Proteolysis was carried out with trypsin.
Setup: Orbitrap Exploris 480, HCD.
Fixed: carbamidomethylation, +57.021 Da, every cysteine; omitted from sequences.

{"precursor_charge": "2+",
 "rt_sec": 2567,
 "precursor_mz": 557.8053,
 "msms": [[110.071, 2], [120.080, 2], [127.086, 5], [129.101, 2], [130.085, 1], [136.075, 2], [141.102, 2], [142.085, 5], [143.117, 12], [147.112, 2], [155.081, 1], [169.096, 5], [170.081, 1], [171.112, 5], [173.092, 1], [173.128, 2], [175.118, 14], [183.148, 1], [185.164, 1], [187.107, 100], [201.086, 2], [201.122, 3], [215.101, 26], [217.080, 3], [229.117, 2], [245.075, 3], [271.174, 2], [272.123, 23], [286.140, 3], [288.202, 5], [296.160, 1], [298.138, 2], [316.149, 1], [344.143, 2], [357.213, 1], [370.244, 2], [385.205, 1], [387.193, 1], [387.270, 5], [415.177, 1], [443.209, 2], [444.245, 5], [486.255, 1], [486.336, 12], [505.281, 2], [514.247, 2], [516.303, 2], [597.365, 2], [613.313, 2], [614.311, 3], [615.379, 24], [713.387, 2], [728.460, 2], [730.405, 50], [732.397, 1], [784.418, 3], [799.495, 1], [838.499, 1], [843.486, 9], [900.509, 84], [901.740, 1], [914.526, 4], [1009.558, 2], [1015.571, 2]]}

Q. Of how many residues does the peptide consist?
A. It has 10 residues.

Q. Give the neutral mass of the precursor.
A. The neutral mass is 1113.596 Da, from (m/z − 1.00728) × 2.

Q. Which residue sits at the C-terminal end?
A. Arginine, R.

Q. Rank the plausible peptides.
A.
#1 DVGLDEVVLR, probability 0.99

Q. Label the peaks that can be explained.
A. 175.118 = y1, 288.202 = y2, 387.270 = y3, 486.336 = y4, 615.379 = y5, 730.405 = y6, 843.486 = y7, 900.509 = y8, 215.101 = b2, 272.123 = b3, 385.205 = b4, 271.174 = y2-NH3, 370.244 = y3-NH3, 597.365 = y5-H2O, 187.107 = a2, 357.213 = a4, 143.117 = internal-GL-CO, 171.112 = internal-GL, 201.122 = internal-LD-CO, 217.080 = internal-DE-CO, 229.117 = internal-LD, 245.075 = internal-DE, 286.140 = internal-GLD, 344.143 = internal-DEV, 415.177 = internal-GLDE, 443.209 = internal-DEVV